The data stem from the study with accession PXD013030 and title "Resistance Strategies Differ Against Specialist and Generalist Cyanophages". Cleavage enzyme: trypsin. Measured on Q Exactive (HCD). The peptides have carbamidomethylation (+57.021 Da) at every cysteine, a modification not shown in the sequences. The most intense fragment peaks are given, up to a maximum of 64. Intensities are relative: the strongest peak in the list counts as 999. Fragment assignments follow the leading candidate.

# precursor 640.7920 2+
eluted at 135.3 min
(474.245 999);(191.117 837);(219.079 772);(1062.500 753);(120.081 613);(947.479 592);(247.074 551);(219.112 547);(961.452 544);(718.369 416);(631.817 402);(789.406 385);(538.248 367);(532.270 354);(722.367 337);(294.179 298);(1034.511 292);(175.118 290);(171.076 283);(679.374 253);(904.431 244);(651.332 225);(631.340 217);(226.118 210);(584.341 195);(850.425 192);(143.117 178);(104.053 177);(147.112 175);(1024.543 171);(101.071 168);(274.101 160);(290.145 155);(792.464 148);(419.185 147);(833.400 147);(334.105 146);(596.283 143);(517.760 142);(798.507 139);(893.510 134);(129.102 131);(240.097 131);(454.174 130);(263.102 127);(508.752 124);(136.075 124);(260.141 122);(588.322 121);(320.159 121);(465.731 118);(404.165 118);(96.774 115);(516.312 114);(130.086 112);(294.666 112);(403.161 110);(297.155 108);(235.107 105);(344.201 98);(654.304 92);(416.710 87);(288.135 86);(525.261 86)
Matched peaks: 147.112: y1+, 294.179: y2+, 538.248: y4+, 651.332: y5+, 722.367: y6+, 850.425: y7+, 947.479: y8+, 474.245: y8++, 1034.511: y9+, 517.760: y9++, 247.074: b2+, 334.105: b3+, 129.102: y1-H2O+, 130.086: y1-NH3+, 833.400: y7-NH3+, 416.710: y7-H2O++, 465.731: y8-NH3++, 508.752: y9-H2O++, 219.079: a2+, 226.118: int(PQ), 297.155: int(PQA), 525.261: int(PQALN(+0.98)), 654.304: int(PQALN(+0.98)E), 101.071: Q immonium, 104.053: M immonium, 120.081: F immonium
Possible identities:
1. DMSPQALN(+0.98)EFK (confidence 95%)
Formula: C55H85N13O20S; Monoisotopic mass: 1279.5755 Da; Error: -4.7 ppm; Explained intensity: 45%; Backbone bonds with an ion: 8 of 10; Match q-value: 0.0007